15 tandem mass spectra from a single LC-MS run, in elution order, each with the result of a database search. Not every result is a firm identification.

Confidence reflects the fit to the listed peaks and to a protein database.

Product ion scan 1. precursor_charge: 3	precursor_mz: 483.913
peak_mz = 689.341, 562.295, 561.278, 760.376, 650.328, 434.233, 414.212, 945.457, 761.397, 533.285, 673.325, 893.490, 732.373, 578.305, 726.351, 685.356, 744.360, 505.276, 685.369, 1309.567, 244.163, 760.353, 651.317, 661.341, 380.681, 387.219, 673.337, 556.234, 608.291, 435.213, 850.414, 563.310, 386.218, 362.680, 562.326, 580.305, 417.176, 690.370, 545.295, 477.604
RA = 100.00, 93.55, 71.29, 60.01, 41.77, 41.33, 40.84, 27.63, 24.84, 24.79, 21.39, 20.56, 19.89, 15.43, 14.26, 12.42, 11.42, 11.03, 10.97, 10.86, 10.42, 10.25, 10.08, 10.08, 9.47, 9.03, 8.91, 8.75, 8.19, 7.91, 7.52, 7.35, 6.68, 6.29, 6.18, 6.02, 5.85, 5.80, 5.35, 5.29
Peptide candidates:
* REQFQAQGAASTR	secure
Modified residues: none
Bonds covered: 7 of 12
Fragment ions:
  386.218 a3
  414.212 b3
  434.233 y4
  505.276 y5
  533.285 a4
  561.278 b4
  562.295 y6
  661.341 a5
  673.325 y7-NH3
  689.341 b5
  744.360 y8-NH3
  760.376 b6
  761.397 y8
  945.457 b8

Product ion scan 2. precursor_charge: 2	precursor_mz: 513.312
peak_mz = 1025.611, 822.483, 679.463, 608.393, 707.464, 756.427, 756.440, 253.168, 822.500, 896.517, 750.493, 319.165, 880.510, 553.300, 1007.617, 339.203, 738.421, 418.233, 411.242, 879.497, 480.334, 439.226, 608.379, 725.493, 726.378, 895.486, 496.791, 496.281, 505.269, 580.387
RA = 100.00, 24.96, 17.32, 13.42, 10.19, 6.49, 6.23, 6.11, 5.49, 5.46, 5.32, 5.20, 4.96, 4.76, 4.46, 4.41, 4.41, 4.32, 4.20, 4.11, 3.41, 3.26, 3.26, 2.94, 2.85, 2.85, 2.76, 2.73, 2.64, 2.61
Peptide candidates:
* IRPLQVDGK	probable
Modified residues: none
Bonds covered: 6 of 8
Fragment ions:
  253.168 b2-NH3
  319.165 y3
  339.203 internal PLQ
  418.233 y4
  480.334 b4
  553.300 internal PLQVD
  608.393 b5
  679.463 a6
  707.464 b6
  738.421 y7-H2O
  756.427 y7
  822.483 b7
  879.497 b8
  895.486 y8-NH3

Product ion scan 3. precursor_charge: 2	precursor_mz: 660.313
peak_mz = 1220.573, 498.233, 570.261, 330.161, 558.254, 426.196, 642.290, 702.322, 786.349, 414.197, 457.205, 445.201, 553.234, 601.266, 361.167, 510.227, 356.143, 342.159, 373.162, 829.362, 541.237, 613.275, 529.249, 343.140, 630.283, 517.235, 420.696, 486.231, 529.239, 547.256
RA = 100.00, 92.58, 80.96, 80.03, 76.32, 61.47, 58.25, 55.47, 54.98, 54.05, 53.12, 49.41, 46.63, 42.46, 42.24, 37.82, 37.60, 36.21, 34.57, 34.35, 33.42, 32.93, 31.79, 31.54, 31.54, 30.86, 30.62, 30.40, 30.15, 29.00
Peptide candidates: unassigned

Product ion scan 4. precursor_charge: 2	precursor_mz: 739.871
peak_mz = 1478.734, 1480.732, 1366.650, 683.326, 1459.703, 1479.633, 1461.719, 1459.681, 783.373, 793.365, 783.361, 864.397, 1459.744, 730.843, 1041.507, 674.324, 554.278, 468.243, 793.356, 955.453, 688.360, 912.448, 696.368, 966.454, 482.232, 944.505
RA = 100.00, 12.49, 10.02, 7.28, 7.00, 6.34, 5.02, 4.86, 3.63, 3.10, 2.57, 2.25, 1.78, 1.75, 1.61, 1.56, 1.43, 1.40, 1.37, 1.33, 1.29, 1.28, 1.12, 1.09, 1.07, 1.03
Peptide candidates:
* LPAGGQATPMSYTGK	probable
Modified residues: none
Bonds covered: 4 of 14
Fragment ions:
  468.243 y4
  674.324 y14-H2O^2
  683.326 y14^2
  696.368 b8
  783.373 y7
  955.453 y9
  1478.734 parent

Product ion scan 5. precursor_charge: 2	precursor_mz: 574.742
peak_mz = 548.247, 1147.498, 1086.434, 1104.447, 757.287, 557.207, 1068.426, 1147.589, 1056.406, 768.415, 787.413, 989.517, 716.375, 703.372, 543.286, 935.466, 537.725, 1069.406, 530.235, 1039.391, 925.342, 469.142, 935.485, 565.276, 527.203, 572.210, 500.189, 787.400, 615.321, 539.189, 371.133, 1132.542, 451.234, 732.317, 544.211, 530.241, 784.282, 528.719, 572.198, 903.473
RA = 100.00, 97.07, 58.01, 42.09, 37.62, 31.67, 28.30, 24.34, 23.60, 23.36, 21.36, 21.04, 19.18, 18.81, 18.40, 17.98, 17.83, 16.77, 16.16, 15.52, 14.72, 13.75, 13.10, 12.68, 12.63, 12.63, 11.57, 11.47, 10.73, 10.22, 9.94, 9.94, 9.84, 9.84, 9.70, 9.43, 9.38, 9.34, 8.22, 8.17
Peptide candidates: unknown

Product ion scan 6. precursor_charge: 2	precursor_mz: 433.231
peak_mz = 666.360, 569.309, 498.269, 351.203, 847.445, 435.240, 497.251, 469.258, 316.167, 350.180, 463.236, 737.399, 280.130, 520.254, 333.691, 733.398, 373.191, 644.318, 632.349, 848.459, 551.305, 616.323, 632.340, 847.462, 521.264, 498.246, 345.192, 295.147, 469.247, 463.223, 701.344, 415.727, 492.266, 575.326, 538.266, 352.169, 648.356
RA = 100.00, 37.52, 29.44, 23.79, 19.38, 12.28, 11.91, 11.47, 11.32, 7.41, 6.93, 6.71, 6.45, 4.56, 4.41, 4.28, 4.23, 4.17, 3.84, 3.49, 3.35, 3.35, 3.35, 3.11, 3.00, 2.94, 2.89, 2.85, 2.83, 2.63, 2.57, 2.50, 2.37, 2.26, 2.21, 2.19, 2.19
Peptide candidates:
* QAPAFFGK	secure
Modified residues: none
Bonds covered: 5 of 7
Fragment ions:
  280.130 b3-NH3
  295.147 internal FF
  316.167 internal PAF
  350.180 b4-H2O
  351.203 y3
  352.169 internal FFG
  463.236 internal PAFF
  497.251 b5-H2O
  498.269 y4
  520.254 internal PAFFG
  569.309 y5
  644.318 b6-H2O
  666.360 y6
  701.344 b7-H2O
  737.399 y7

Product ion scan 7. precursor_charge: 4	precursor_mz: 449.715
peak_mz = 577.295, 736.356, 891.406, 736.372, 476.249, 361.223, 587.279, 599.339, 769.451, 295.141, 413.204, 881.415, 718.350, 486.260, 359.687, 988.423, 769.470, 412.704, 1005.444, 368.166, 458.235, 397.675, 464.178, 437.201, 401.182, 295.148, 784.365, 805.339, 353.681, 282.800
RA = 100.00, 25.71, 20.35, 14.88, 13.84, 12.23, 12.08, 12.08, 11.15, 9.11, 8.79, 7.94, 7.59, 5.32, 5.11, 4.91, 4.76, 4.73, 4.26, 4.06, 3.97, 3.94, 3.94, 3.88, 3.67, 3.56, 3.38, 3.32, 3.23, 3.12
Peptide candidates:
* QPM(ox)VFVDSPMATEATR	uncertain
* QPMVFVDSPM(ox)ATEATR	outside chance
The doubt is over which residue is modified.
Fragment ions, assuming the first:
  401.182 internal PMAT
  458.235 y4-H2O
  476.249 y4
  577.295 y5
  718.350 b6

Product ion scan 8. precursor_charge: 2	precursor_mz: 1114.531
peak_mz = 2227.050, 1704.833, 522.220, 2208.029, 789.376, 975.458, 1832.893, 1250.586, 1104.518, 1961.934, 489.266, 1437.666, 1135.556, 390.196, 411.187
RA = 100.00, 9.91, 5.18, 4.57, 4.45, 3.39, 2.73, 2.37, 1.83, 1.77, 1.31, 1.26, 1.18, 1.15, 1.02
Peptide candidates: unknown

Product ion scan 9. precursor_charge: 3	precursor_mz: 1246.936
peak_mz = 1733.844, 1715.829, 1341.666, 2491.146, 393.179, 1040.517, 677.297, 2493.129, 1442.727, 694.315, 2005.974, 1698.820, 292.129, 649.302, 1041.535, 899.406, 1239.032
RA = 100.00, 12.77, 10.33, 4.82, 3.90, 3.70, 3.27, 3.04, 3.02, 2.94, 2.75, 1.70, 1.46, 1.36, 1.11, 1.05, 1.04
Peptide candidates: none found

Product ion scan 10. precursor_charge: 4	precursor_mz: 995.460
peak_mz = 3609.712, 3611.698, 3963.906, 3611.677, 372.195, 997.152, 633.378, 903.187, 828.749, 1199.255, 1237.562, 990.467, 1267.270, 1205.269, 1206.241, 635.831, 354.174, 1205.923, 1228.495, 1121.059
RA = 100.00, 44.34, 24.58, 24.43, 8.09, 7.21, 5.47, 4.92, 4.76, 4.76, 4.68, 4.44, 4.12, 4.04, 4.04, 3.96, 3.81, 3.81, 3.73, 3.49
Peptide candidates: no confident match

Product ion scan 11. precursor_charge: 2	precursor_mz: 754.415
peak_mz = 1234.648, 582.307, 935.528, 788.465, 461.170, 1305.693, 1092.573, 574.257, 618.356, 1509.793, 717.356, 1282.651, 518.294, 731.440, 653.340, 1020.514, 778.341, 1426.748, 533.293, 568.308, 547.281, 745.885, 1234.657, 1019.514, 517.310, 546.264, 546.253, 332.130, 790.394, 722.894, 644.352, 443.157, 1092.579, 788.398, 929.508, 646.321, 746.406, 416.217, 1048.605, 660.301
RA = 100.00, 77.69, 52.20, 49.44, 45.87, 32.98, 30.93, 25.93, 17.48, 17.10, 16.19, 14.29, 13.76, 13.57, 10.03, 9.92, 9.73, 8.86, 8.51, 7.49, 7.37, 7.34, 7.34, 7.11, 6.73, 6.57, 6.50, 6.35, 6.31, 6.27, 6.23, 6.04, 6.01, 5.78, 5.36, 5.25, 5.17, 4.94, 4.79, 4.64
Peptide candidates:
* TLVGFKPDAYAAALA	favoured
Fragment ions:
  518.294 b5
  582.307 b11^2
  653.340 b13^2
  929.508 b9
  1092.573 b10
  1234.648 b12
  1305.693 b13

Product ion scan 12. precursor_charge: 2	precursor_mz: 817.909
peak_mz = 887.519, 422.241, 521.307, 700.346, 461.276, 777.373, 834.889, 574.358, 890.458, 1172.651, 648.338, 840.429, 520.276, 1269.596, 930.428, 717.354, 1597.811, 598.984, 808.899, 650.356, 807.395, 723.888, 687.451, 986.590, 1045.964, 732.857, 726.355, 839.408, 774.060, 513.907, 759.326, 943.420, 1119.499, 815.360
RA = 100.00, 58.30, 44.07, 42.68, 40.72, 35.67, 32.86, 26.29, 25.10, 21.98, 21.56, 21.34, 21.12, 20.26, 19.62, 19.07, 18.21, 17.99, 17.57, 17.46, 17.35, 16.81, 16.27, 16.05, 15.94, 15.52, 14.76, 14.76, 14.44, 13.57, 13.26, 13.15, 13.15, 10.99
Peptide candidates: unknown

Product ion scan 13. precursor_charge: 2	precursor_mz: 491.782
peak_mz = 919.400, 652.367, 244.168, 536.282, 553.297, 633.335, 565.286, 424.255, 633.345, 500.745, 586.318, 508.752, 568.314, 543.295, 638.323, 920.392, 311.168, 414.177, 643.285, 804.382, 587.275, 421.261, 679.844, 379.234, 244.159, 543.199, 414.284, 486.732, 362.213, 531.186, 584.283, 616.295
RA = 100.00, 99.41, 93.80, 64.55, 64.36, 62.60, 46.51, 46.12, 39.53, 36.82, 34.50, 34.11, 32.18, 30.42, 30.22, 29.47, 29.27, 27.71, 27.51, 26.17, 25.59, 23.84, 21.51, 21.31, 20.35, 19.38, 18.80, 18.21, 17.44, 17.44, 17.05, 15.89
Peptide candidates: none found

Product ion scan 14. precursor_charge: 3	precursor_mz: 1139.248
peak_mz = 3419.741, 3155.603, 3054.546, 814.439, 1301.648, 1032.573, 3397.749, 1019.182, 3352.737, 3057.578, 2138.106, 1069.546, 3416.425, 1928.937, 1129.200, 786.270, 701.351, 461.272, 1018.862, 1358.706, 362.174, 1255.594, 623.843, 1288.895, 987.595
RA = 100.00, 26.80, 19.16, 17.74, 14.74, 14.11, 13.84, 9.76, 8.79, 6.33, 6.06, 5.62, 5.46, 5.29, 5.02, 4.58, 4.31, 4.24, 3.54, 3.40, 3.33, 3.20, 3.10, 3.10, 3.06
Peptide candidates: no confident match

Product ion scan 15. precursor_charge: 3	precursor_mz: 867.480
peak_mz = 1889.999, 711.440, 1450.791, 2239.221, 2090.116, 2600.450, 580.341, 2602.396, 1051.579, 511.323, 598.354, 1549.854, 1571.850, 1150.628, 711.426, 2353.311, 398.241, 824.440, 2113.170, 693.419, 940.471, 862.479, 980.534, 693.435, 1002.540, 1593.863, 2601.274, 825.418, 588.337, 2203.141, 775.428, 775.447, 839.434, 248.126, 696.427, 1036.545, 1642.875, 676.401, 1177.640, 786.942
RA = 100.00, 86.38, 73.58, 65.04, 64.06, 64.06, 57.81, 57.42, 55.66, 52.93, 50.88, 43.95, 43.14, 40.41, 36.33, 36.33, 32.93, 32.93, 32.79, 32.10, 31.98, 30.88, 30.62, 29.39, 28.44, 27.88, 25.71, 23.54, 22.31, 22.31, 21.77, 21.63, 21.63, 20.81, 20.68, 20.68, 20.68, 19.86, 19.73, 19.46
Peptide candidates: unknown

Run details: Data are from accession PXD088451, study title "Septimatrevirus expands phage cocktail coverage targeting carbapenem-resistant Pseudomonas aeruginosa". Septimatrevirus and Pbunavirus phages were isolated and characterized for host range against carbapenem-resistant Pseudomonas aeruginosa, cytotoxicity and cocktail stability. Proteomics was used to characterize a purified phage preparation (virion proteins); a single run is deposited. Peptides were produced with trypsin as the protease. Spectra from timsTOF HT.